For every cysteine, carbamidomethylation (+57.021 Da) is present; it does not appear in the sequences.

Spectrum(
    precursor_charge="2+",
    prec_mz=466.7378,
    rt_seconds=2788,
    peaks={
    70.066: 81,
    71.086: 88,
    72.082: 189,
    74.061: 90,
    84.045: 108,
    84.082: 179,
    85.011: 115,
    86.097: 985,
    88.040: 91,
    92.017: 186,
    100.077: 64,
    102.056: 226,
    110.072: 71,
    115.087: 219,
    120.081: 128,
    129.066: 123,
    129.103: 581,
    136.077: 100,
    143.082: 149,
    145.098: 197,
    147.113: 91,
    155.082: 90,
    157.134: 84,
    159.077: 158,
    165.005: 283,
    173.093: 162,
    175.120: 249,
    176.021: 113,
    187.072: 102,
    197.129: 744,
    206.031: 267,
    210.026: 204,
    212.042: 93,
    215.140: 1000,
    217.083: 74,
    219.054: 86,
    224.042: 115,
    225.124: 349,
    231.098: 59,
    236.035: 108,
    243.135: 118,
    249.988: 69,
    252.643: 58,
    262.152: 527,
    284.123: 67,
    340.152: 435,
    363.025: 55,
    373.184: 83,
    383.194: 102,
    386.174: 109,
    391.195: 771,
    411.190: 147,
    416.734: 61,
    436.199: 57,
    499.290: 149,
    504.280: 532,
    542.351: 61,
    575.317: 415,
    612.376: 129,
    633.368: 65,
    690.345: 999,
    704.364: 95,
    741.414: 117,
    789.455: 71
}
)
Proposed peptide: EIDAIESR [0.50] or ELDAIESR [0.50]
I/L variants: identical fragment masses.
Precursor neutral mass: 931.461 Da
Peak annotations (first sequence): 84.045 -> immonium E-H2O, 86.097 -> immonium L/I, 88.040 -> immonium D, 102.056 -> a1, 159.077 -> internal DA-CO, 175.120 -> y1, 187.072 -> internal DA, 215.140 -> a2, 217.083 -> internal ES, 225.124 -> b2-H2O, 243.135 -> b2, 252.643 -> y4^2, 262.152 -> y2, 340.152 -> b3-H2O, 373.184 -> y3-H2O, 391.195 -> y3, 411.190 -> b4-H2O, 504.280 -> y4, 575.317 -> y5, 690.345 -> y6

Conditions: For digestion, trypsin was used. Spectrometer: Q Exactive.